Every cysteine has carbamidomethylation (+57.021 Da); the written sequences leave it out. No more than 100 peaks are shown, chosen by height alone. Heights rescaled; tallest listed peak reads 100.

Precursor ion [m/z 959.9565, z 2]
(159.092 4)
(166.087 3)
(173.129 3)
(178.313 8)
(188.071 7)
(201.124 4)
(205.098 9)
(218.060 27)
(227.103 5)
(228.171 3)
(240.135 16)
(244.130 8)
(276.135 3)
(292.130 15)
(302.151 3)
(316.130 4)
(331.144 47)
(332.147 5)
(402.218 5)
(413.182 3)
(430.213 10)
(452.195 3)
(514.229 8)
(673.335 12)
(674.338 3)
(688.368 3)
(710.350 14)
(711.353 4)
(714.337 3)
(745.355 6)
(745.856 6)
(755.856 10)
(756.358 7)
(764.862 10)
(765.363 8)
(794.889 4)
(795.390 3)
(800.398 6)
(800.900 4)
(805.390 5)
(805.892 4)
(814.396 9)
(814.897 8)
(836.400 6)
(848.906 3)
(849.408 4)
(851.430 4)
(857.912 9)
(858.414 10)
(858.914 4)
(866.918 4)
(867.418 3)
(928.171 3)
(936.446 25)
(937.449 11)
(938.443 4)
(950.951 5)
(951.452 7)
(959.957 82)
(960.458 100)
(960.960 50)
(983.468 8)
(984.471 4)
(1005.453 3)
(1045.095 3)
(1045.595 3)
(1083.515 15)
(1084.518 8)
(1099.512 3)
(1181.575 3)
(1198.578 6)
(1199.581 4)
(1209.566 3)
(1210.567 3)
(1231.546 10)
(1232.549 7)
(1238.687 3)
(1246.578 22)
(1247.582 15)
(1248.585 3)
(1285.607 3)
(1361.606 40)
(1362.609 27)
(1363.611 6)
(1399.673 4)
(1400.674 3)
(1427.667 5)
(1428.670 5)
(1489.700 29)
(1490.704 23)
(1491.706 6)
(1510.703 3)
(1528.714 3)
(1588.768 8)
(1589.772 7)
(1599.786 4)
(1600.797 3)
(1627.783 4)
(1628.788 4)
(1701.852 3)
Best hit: GCLVKDYFPEPVTVSW plus a sodium ion in place of a proton (+21.982 Da), site not determined
Conf.: 90%
Observed mass: 1917.898 Da
Peak labels: imm. W at 159.09, int(VT-CO) at 173.13, int(VT) at 201.12, y1 at 205.10, b2 at 218.06, int(VK) at 228.17, int(KD) at 244.13, y2 at 292.13, b3 at 331.14, b3 iso1 at 332.15, a4 at 402.22, b4 at 430.21, b6 at 673.34, b6 iso1 at 674.34, y6 at 688.37, b12^2 at 714.34, y12^2 at 745.36, y12^2 iso1 at 745.86, b13-H2O^2 at 755.86, b13-H2O^2 iso1 at 756.36, b13^2 at 764.86, b13^2 iso1 at 765.36, y13^2 at 794.89, y13^2 iso1 at 795.39, b14-H2O^2 at 805.39, b14-H2O^2 iso1 at 805.89, b14^2 at 814.40, b14^2 iso1 at 814.90, b7 at 836.40, b15-H2O^2 at 848.91, b15-H2O^2 iso1 at 849.41, y14^2 at 851.43, b15^2 at 857.91, b15^2 iso1 at 858.41, b15^2 iso2 at 858.91, y8 at 936.45, y8 iso1 at 937.45, precursor-H2O^2 at 950.95, precursor-NH3^2 at 951.45, precursor^2 at 959.96, precursor^2 iso1 at 960.46, precursor^2 iso2 at 960.96, b8 at 983.47, b8 iso1 at 984.47, y9 at 1083.52, y9 iso1 at 1084.52, b10 at 1231.55, b10 iso1 at 1232.55, y10 at 1246.58, y10 iso1 at 1247.58, y10 iso2 at 1248.59, y11 at 1361.61, y11 iso1 at 1362.61, y11 iso2 at 1363.61, a12 at 1399.67, a12 iso1 at 1400.67, b12 at 1427.67, b12 iso1 at 1428.67, y12 at 1489.70, y12 iso1 at 1490.70, y12 iso2 at 1491.71, b13-H2O at 1510.70, b13 at 1528.71, y13 at 1588.77, y13 iso1 at 1589.77, a14 at 1599.79, a14 iso1 at 1600.80, b14 at 1627.78, b14 iso1 at 1628.79, y14 at 1701.85

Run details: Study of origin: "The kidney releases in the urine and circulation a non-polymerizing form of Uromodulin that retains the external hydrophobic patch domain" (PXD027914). The sample under study is from Homo sapiens. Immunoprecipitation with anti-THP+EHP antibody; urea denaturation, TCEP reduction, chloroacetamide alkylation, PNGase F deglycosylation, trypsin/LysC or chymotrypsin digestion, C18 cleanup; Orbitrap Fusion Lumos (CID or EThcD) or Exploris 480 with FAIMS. Enzyme used for proteolysis: chymotrypsin. Acquired with HCD fragmentation.